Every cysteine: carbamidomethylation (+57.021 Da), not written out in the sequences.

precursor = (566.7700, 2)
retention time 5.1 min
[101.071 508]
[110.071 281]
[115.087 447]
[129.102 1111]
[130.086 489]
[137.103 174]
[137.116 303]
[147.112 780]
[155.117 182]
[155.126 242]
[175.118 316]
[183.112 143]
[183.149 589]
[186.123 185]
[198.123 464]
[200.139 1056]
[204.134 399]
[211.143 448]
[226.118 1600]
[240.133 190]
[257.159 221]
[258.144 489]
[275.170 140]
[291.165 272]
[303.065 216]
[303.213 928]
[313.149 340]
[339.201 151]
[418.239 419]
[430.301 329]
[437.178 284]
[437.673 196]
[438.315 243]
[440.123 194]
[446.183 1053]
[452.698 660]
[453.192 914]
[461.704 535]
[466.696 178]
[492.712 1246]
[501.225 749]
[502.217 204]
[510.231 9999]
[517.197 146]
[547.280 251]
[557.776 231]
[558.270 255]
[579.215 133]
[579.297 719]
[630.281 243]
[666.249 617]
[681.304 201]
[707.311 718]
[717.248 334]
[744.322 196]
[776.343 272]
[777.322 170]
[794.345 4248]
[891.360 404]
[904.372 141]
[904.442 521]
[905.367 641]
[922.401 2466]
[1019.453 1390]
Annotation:
mz,ion
147.112,y1 +K
303.213,y2 +R
418.239,y3 +D
547.280,y4 +E
707.311,y5 +C
794.345,y6 +S
922.401,y7 +Q
461.704,y7(2+)
1019.453,y8 +P
510.231,y8(2+)
211.143,b2 +IP
339.201,b3 +Q
129.102,y1-H2O
130.086,y1-NH3
777.322,y6-NH3
905.367,y7-NH3
452.698,y7-H2O(2+)
453.192,y7-NH3(2+)
501.225,y8-H2O(2+)
183.149,a2
198.123,int PQ-CO
226.118,int PQ
313.149,int PQS
717.248,int PQSCED
101.071,Q immonium
Potential peptides:
- IPQSCEDRK: fairly confident
PTMs: only the fixed ones
Source protein: TELO2-interacting protein 2 (TTI2, Q6NXR4)
Observed mass: 1131.525 Da
Stretches of unproven order: none

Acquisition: Organism of origin: Homo sapiens. The sample: strain: HEK293; material: cells; extract: total proteome; method: SILAC labelling; fraction: 07. The sample was digested using trypsin. Fragmentation | HCD.